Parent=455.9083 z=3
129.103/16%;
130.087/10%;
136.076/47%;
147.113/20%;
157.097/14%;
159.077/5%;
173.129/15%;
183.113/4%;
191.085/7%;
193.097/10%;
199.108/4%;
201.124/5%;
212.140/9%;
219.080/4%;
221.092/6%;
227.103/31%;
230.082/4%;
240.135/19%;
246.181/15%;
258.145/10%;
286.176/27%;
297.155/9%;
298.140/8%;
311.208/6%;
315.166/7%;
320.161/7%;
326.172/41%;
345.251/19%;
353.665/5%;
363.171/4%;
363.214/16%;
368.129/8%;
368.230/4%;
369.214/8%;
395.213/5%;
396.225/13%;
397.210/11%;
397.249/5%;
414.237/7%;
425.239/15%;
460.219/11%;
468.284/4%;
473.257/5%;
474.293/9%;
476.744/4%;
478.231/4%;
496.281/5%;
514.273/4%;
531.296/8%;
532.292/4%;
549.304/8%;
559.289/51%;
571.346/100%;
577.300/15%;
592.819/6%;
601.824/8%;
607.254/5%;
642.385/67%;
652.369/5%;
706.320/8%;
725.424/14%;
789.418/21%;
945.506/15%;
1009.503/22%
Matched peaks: [(129.103, "a_2"), (130.087, "y_1-NH3"), (136.076, "Y immonium"), (147.113, "y_1"), (157.097, "b_2"), (159.077, "int(GT)"), (173.129, "y_3 2+"), (183.113, "int(TV-H2O)"), (191.085, "int(M[Oxidation]A-CO)"), (193.097, "int(GY-CO)"), (199.108, "int(PE-CO)"), (201.124, "int(TV)"), (219.080, "int(M[Oxidation]A)"), (221.092, "int(GY)"), (227.103, "int(PE)"), (240.135, "b_3-H2O"), (246.181, "y_2"), (258.145, "b_3"), (286.176, "y_5 2+"), (298.140, "int(APE)"), (315.166, "int(GTVG)"), (320.161, "int(VGY)"), (326.172, "int(PEV)"), (345.251, "y_3"), (363.214, "y_7-CH4SO 2+"), (368.129, "int(GYM[Oxidation])"), (395.213, "y_7 2+"), (396.225, "b_5-H2O"), (397.210, "int(APEV)"), (414.237, "b_5"), (425.239, "int(PEVV)"), (474.293, "y_4"), (476.744, "y_8 2+"), (549.304, "a_6"), (559.289, "b_6-H2O"), (571.346, "y_5"), (577.300, "b_6"), (642.385, "y_6"), (706.320, "b_7-H2O"), (725.424, "y_7-CH4SO"), (789.418, "y_7"), (945.506, "y_9-CH4SO"), (1009.503, "y_9")]
Best hit: VGTVGYM[Oxidation]APEVVK
Est. probability: 99%
Modifications: oxidation on M7 | Chemical formula: C61H100N14O19S | Monoisotopic mass: 1364.7010 Da | Precursor mass error: +1.5 ppm | Bond coverage: 11 of 12 | Species: Homo sapiens | Observed mass: 1364.703 Da | Stretches of unproven order: V1-G2

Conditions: The material is from Homo sapiens. Enzymatic digestion was performed using trypsin. The technique used to fragment the peptides was HCD.